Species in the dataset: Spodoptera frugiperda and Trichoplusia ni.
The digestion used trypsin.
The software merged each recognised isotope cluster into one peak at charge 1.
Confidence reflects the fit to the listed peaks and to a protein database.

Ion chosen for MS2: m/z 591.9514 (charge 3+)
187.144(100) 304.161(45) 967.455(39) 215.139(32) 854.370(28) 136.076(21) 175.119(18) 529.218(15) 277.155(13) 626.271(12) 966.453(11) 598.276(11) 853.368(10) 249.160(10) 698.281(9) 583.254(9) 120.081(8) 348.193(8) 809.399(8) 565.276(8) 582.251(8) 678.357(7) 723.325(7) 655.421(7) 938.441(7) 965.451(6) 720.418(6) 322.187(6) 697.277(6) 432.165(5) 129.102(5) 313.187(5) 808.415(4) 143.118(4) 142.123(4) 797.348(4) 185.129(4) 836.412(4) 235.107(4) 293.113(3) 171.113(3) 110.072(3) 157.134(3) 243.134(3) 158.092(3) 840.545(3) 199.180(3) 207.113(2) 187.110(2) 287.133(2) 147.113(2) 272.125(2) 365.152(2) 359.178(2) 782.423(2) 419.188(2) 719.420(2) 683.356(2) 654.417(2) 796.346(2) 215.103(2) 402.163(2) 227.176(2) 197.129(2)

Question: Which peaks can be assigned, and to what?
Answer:
175.119 y1 +R
322.187 y2 +F
565.276 y4 +NE
678.357 y5 +L
809.399 y6 +M
938.441 y7 +E
432.165 b3 +C(+57.02)DR
529.218 b4 +P
626.271 b5 +P
723.325 b6 +P
836.412 b7 +L
965.451 b8 +E
158.092 y1-NH3
598.276 a5
808.415 a7
120.081 imm F

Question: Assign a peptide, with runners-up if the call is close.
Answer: C(+57.02)DRPPPLEMLNEFR
How sure: 0.99

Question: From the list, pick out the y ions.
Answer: y1, y2, y4, y5, y6 and y7.